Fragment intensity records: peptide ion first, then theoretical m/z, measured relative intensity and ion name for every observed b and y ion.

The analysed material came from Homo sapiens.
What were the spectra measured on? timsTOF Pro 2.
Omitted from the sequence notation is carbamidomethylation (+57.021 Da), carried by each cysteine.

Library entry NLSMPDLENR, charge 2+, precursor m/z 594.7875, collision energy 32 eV
315.166 23 b3
418.204 13 y3
531.289 24 y4
646.315 29 y5
743.368 100 y6
874.409 5 y7
961.441 30 y8

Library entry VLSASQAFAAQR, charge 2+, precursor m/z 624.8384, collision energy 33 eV
300.192 39 b3
371.229 18 b4
374.215 33 y3
445.252 49 y4
592.320 100 y5
657.357 20 b7
663.357 33 y6
791.416 16 y7
878.448 27 y8
949.485 8 y9
1036.517 63 y10
1149.601 28 y11

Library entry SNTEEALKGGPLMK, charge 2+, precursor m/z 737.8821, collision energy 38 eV
391.237 74 y3
488.290 100 y4
545.312 19 y5
602.333 53 y6
632.252 15 b6
730.428 79 y7
843.512 21 y8
914.549 66 y9
1043.592 16 y10
1172.634 31 y11
1197.611 62 b12
1273.682 72 y12

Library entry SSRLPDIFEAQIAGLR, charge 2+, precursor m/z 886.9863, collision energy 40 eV
331.172 26 b3
345.224 14 y3
416.262 25 y4
444.257 70 b4
529.346 30 y5
656.336 62 b6
657.404 12 y6
728.441 12 y7
769.420 26 b7
1045.531 32 b9
1116.568 70 b10
1117.636 28 y10
1232.663 100 y11
1329.716 57 y12
1357.711 78 b12
1428.748 63 b13
1598.854 31 b15

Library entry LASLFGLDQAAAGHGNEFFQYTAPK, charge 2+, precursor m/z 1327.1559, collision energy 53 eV
416.250 100 y4
579.314 91 y5
817.445 34 b8
1301.616 38 y11
1495.696 41 y13

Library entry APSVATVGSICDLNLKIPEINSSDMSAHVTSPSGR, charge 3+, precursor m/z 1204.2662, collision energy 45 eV
416.225 31 y4
426.235 16 b5
503.257 24 y5
527.282 35 b6
565.275 100 y11^2
604.305 21 y6
626.351 8 b7
666.304 18 y13^2
683.372 35 b8
936.431 26 y18^2
1244.569 31 y12
1421.197 26 y26^2
1493.224 21 y28^2

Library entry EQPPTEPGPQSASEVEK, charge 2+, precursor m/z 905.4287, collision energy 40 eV
258.108 62 b2
276.155 15 y2
355.161 30 b3
375.224 42 y3
452.214 48 b4
504.266 27 y4
591.298 51 y5
662.336 33 y6
682.304 49 b6
749.368 29 y7
779.357 29 b7
836.378 32 b8
974.479 68 y9
1031.500 14 y10
1128.553 65 y11
1257.596 100 y12
1455.696 37 y14
1534.702 62 b15
1552.749 34 y15